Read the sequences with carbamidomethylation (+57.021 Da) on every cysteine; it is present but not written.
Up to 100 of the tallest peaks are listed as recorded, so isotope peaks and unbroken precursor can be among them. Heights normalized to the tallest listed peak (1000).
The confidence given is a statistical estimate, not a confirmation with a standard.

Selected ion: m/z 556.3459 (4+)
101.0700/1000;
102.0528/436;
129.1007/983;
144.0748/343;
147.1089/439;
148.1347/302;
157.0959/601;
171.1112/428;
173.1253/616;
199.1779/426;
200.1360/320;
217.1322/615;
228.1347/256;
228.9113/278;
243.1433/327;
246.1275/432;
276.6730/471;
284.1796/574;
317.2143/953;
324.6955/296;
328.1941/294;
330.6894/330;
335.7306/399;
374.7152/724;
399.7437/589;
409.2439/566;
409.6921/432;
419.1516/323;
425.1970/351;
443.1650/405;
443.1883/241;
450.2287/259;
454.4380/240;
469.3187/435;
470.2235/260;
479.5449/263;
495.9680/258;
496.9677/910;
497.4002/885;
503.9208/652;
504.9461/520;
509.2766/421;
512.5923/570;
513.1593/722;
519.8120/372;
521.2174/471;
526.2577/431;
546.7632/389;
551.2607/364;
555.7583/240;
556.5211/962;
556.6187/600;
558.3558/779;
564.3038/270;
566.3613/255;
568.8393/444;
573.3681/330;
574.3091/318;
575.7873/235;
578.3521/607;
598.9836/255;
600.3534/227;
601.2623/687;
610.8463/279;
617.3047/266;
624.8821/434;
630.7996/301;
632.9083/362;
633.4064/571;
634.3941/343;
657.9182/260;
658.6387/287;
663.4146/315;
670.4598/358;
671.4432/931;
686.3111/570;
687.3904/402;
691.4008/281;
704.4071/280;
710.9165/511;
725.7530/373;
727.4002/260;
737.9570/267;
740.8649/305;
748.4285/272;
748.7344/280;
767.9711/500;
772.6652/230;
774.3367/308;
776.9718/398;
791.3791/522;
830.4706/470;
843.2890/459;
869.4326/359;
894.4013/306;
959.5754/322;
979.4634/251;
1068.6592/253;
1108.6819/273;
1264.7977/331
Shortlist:
* GKLPPGPTPLPVIGNILQIGIK: 90%
Cleavages seen: 8 of 21 | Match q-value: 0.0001 | Protein: Cytochrome P450 2C9 (CYP2C9, P11712) | Taxon: Homo sapiens
Peaks accounted for: 147.1089 = y1 +K | 317.2143 = y3 +GI | 558.3558 = y5 +QI | 671.4432 = y6 +L | 1068.6592 = y10 | 1264.7977 = y12 +PV | 632.9083 = y12++ | 737.9570 = y14++ +PL | 748.4285 = b8 | 374.7152 = b8++ | 634.3941 = b13++ | 129.1007 = y1-H2O | 519.8120 = b11-NH3++ | 568.8393 = b12-H2O++ | 710.9165 = b15-H2O++ | 101.0700 = immonium Q

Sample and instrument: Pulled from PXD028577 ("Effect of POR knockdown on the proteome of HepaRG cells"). The biological material was derived from Homo sapiens. Sample conditions: strain: HepaRG; material: differentiated HepaRG cells; genotype: vector control. Enzyme used for proteolysis: trypsin. The instrument in this experiment was 6550 iFunnel Q-TOF LC/MS.